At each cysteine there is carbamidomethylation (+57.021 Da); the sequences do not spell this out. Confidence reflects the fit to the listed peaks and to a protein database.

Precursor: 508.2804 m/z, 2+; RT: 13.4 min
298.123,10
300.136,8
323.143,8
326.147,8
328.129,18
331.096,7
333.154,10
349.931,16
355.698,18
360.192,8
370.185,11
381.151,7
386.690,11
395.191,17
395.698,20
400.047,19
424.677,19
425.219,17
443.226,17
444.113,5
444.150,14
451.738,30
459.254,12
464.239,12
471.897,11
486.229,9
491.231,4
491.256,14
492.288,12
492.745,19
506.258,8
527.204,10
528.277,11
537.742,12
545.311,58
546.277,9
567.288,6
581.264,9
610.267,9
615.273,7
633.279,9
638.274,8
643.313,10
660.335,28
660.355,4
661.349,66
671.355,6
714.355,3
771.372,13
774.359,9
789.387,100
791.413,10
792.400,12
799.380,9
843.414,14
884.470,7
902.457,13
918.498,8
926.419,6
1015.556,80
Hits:
  LLEDGKGQR	0.99
Chemical formula: C42H74N14O15; Theoretical neutral mass: 1014.5458 Da; Matched intensity: 32%; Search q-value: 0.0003; Organism: Caulobacter vibrioides; Precursor neutral mass: 1014.546 Da; Order not shown by the fragments: G5-K6, G7-R9
Peak annotations: 360.192 y3 | 395.191 y7^2 | 443.226 y8-NH3^2 | 451.738 y8^2 | 528.277 y5-NH3 | 545.311 y5 | 643.313 y6-NH3 | 660.335 y6 | 771.372 y7-H2O | 789.387 y7 | 902.457 y8

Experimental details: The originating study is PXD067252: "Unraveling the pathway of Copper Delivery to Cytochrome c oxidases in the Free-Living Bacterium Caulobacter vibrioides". Origin (species): Caulobacter vibrioides NA1000. The sample: strain: NA1000; material: whole cells. Enzymatic digestion was performed using trypsin. The instrument was timsTOF Pro.